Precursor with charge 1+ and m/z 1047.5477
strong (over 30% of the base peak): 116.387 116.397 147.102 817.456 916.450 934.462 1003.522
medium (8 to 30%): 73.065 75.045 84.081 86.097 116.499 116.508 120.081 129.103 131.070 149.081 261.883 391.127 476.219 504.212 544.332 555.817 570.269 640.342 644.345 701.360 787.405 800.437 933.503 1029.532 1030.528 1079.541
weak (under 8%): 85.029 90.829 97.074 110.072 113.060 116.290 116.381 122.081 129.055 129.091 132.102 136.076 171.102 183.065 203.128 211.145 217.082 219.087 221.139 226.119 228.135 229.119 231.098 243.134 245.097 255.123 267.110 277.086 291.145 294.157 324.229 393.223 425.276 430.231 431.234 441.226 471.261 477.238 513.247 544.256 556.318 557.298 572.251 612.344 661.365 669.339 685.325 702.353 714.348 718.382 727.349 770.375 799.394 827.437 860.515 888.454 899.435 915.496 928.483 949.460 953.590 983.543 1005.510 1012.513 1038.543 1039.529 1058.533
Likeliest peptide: TEVGPRFEL, 0.99
Modified residues: none
Calculated monoisotopic mass: 1046.5397 Da
Matched intensity: 28%
Bond coverage: 6 of 8
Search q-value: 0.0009
Protein match: U3 small nucleolar ribonucleoprotein protein IMP4 (IMP4, Q96G21)
Residues: 245-253
Fragment ions: 817.456 = y7 | 916.450 = b8 | 1030.528 = precursor-NH3 | 86.097 = imm. L/I | 640.342 = b6 | 1029.532 = precursor-H2O | 701.360 = y6-NH3 | 644.345 = y5-NH3 | 800.437 = y7-NH3 | 120.081 = imm. F | 787.405 = b7 | 661.365 = y5 | 243.134 = y2-H2O | 899.435 = b8-NH3 | 718.382 = y6 | 888.454 = a8 | 231.098 = b2 | 770.375 = b7-NH3 | 132.102 = y1 | 612.344 = a6 | 928.483 = y8-H2O

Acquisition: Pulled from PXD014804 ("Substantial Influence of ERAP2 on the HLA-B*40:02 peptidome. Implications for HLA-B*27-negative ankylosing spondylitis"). Source organism: Homo sapiens. Sample details: strain: HMy2.C1R transfected with HLA-B*40:02; material: B lymphoblastoid cells; extract: HLA class I-bound peptides (W6/32 immunoaffinity, acid elution). Protease: none. These are HCD spectra acquired on Q Exactive.